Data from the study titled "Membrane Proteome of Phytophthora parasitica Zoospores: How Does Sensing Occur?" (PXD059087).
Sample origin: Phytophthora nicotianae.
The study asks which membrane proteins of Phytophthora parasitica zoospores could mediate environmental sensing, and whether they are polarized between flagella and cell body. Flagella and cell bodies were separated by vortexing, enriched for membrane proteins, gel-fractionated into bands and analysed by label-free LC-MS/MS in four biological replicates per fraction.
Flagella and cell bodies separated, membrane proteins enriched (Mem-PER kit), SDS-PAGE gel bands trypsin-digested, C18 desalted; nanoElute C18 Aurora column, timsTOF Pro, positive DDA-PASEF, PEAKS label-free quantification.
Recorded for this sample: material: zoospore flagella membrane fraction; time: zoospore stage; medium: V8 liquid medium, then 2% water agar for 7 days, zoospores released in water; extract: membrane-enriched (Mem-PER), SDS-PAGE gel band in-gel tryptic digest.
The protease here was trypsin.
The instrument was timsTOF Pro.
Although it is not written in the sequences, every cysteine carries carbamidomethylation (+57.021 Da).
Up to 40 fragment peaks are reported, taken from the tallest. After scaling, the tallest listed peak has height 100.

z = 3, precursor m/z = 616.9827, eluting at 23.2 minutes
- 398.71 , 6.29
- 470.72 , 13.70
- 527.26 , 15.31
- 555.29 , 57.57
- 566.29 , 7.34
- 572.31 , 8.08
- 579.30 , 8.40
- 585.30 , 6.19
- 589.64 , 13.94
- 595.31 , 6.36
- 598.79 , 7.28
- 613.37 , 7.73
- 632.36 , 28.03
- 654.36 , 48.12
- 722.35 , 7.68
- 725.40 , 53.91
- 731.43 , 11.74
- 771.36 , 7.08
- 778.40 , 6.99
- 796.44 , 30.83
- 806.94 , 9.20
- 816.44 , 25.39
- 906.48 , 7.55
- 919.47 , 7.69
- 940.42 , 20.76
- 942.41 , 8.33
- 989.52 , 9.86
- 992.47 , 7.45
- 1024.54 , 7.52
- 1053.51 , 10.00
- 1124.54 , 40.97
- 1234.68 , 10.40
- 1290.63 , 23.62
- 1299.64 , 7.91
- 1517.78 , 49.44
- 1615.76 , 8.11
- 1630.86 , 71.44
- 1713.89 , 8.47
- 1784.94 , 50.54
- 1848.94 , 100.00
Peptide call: AM(ox)LNIHEDIAAVAEAHK (99%)
Elemental formula: C79H129N23O26S | Monoisotopic mass: 1847.9200 Da | Mass error: +3.4 ppm | Bond coverage: 9 of 16 | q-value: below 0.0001 | Order not fixed by the main ion series: A1-M2, N4-I5, H6-E7, A13-K17
Annotation: precursor = 1848.94, y(15) = 1630.86, y(5) = 555.29, y(7) = 725.40, y(14) = 1517.78, y(6) = 654.36, b(10) = 1124.54, y(8) = 796.44, b(6)-CH4SO = 632.36, y(12) = 1290.63, b(8) = 940.42, b(9)^2 = 527.26, b(8)^2 = 470.72, b(9) = 1053.51, b(9)-CH4SO = 989.52, y(15)-H2O^2 = 806.94, y(16)-CH4SO = 1713.89, y(10) = 1024.54